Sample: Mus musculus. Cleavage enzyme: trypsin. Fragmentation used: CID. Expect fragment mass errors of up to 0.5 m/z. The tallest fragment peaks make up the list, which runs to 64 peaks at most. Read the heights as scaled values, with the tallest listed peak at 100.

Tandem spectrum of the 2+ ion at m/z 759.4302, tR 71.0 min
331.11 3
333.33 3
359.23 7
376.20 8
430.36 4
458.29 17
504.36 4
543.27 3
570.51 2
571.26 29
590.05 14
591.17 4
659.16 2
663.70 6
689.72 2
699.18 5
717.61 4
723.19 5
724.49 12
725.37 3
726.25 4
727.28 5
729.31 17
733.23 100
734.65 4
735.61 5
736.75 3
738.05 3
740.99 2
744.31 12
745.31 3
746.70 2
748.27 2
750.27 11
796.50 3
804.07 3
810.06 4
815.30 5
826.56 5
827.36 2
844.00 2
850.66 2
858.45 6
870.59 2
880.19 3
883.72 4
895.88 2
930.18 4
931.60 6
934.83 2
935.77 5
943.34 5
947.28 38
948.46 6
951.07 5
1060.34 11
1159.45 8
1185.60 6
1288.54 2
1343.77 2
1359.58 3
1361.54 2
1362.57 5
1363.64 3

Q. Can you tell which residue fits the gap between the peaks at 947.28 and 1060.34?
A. Here the gap is 113.06, a match for leucine or isoleucine (L/I) with its residue mass of 113.08.

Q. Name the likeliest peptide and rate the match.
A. [TMT6plex]-EVIPFQLEASR
Confidence: 0.99

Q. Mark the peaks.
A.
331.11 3 a1
333.33 3 unknown
359.23 7 b1
376.20 8 unknown
430.36 4 unknown
458.29 17 b2
504.36 4 unknown
543.27 3 a3
570.51 2 unknown
571.26 29 b3
590.05 14 unknown
591.17 4 unknown
659.16 2 unknown
663.70 6 unknown
689.72 2 unknown
699.18 5 unknown
717.61 4 unknown
723.19 5 unknown
724.49 12 unknown
725.37 3 unknown
726.25 4 unknown
727.28 5 unknown
729.31 17 unknown
733.23 100 unknown
734.65 4 unknown
735.61 5 unknown
736.75 3 unknown
738.05 3 unknown
740.99 2 unknown
744.31 12 unknown
745.31 3 unknown
746.70 2 unknown
748.27 2 unknown
750.27 11 precursor-18(2+)
796.50 3 unknown
804.07 3 unknown
810.06 4 unknown
815.30 5 b5
826.56 5 unknown
827.36 2 unknown
844.00 2 unknown
850.66 2 unknown
858.45 6 unknown
870.59 2 unknown
880.19 3 unknown
883.72 4 unknown
895.88 2 unknown
930.18 4 unknown
931.60 6 unknown
934.83 2 unknown
935.77 5 unknown
943.34 5 b6
947.28 38 y8
948.46 6 y8 iso1
951.07 5 unknown
1060.34 11 y9
1159.45 8 y10
1185.60 6 b8
1288.54 2 unknown
1343.77 2 b10
1359.58 3 unknown
1361.54 2 unknown
1362.57 5 unknown
1363.64 3 unknown

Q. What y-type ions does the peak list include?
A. y8, y9 and y10.